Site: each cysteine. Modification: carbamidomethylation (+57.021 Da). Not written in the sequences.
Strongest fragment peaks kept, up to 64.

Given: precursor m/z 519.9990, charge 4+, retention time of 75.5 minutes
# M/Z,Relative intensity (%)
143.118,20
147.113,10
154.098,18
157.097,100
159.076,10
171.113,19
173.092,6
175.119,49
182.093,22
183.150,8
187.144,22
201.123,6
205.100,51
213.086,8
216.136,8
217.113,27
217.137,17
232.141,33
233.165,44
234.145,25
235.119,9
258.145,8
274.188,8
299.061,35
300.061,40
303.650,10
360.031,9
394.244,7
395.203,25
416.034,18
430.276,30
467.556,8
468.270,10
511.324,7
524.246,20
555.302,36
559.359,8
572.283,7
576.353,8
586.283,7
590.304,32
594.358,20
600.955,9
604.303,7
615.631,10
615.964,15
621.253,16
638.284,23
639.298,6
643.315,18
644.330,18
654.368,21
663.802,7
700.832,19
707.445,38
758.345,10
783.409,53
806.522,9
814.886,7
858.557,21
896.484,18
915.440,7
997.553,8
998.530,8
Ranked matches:
1. TMATIDKNAQTLLNEYGR with a potassium ion in place of a proton (+37.956 Da) (unlocalised) - 40%
2. anything else - 60%
Precursor neutral mass: 2075.967 Da
What each peak is: [(175.119, "y1"), (232.141, "y2"), (395.203, "y3"), (524.246, "y4"), (638.284, "y5"), (615.631, "y16^3"), (663.802, "b12^2"), (621.253, "y5-NH3"), (205.100, "a2"), (615.964, "y16^3 isotope")]

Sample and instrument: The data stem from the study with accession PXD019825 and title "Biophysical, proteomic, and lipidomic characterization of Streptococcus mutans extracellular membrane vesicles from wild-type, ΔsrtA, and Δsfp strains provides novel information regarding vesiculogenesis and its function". Source species: Streptococcus mutans serotype C. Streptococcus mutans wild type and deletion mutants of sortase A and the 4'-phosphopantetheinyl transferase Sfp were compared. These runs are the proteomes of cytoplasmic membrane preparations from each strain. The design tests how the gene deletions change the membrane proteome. Recorded for this sample: material: cytoplasmic membrane; medium: Terleckyj defined medium; genotype: srtA deletion. Protease for the digest: trypsin. Instrument of acquisition: Q Exactive HF.